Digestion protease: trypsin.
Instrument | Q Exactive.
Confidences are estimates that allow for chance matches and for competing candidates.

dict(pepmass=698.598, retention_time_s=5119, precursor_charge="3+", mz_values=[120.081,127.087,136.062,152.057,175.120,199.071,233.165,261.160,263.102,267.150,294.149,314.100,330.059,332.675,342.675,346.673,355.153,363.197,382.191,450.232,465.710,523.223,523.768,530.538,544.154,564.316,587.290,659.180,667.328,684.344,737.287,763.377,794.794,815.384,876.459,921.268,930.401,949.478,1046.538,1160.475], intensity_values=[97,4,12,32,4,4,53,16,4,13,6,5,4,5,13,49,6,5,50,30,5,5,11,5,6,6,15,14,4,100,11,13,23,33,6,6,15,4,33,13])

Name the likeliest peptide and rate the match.
IFFDT(ph)DDDDDMPHSTSR
Confidence: confident
Lower-ranked matches: none close

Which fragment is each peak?
120.081 = Imm-F; 175.120 = y1; 233.165 = a2; 261.160 = b2; 263.102 = internal FD; 294.149 = y5++; 342.675 = y6++; 363.197 = y3; 450.232 = y4; 465.710 = y8++; 523.223 = y9++; 587.290 = y5; 684.344 = y6; 737.287 = y13-H3PO4++; 794.794 = y14-H3PO4++; 815.384 = y7; 930.401 = y8; 1160.475 = y10